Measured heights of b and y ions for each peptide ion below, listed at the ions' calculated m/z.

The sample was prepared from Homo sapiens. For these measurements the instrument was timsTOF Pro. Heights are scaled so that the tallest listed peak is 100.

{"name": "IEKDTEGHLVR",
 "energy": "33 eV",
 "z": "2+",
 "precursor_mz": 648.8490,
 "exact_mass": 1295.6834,
 "mz_values": [524.330, 581.352, 710.394, 773.368, 811.442, 926.469, 1054.564],
 "intensity_values": [100, 53, 43, 63, 93, 65, 27],
 "assignment": ["y(4)", "y(5)", "y(6)", "b(7)", "y(7)", "y(8)", "y(9)"]}

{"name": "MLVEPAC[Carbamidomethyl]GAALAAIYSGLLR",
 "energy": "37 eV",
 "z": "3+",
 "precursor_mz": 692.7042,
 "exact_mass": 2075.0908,
 "mz_values": [354.706, 401.287, 458.309, 473.243, 545.341, 570.296, 708.404, 801.363, 821.488, 858.385, 866.956, 892.525, 929.422, 963.562, 1000.459, 1076.646, 1113.543, 1147.683, 1184.580, 1218.720, 1255.617, 1435.773],
 "intensity_values": [100, 44, 42, 33, 38, 54, 56, 51, 56, 23, 88, 93, 46, 26, 53, 18, 12, 15, 48, 58, 37, 46],
 "assignment": ["y(6)++", "y(3)", "y(4)", "b(4)", "y(5)", "b(5)", "y(6)", "b(7)", "y(7)", "b(8)", "y(17)++", "y(8)", "b(9)", "y(9)", "b(10)", "y(10)", "b(11)", "y(11)", "b(12)", "y(12)", "b(13)", "y(14)"]}

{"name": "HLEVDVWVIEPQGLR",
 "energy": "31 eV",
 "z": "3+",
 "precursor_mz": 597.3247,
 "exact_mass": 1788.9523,
 "mz_values": [380.193, 473.283, 479.261, 489.756, 570.336, 594.288, 693.357, 699.378, 812.462, 879.436, 911.531, 978.504],
 "intensity_values": [91, 43, 47, 65, 65, 39, 100, 92, 46, 49, 26, 29],
 "assignment": ["b(3)", "y(4)", "b(4)", "b(8)++", "y(5)", "b(5)", "b(6)", "y(6)", "y(7)", "b(7)", "y(8)", "b(8)"]}

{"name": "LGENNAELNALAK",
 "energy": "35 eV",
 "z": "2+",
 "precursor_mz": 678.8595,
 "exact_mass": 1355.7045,
 "mz_values": [331.234, 516.314, 629.398, 758.441, 829.478, 943.521, 1210.606, 1243.628],
 "intensity_values": [66, 56, 52, 100, 47, 52, 58, 63],
 "assignment": ["y(3)", "y(5)", "y(6)", "y(7)", "y(8)", "y(9)", "b(12)", "y(12)"]}

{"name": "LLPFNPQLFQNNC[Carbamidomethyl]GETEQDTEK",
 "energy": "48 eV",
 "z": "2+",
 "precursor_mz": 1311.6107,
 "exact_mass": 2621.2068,
 "mz_values": [471.297, 585.340, 620.289, 923.535, 1070.603, 1196.474, 1198.662, 1310.516, 1552.618],
 "intensity_values": [58, 100, 75, 68, 42, 35, 74, 40, 70],
 "assignment": ["b(4)", "b(5)", "y(5)", "b(8)", "b(9)", "y(10)", "b(10)", "y(11)", "y(13)"]}

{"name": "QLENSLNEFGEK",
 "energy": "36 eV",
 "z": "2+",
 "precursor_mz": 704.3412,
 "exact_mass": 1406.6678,
 "mz_values": [276.155, 371.193, 480.245, 485.235, 609.288, 685.352, 723.331, 836.415, 923.447, 1037.490, 1166.532, 1261.570],
 "intensity_values": [95, 35, 79, 96, 50, 29, 77, 83, 48, 100, 57, 62],
 "assignment": ["y(2)", "b(3)", "y(4)", "b(4)", "y(5)", "b(6)", "y(6)", "y(7)", "y(8)", "y(9)", "y(10)", "b(11)"]}

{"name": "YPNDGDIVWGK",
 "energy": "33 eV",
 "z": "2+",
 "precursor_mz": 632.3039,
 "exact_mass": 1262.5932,
 "mz_values": [261.123, 390.214, 489.282, 490.193, 602.366, 662.242, 717.393, 774.414, 775.326, 874.394, 889.441, 1003.484, 1060.473, 1100.537],
 "intensity_values": [70, 91, 68, 56, 100, 97, 52, 71, 38, 74, 79, 88, 27, 45],
 "assignment": ["b(2)", "y(3)", "y(4)", "b(4)", "y(5)", "b(6)", "y(6)", "y(7)", "b(7)", "b(8)", "y(8)", "y(9)", "b(9)", "y(10)"]}

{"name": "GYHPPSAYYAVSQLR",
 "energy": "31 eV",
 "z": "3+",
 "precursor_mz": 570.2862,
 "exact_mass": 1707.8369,
 "mz_values": [358.151, 503.294, 602.362, 639.289, 673.399, 710.326, 826.415, 836.462, 873.389, 999.526, 1293.590],
 "intensity_values": [41, 93, 76, 69, 87, 38, 71, 63, 100, 59, 62],
 "assignment": ["b(3)", "y(4)", "y(5)", "b(6)", "y(6)", "b(7)", "y(14)++", "y(7)", "b(8)", "y(8)", "b(12)"]}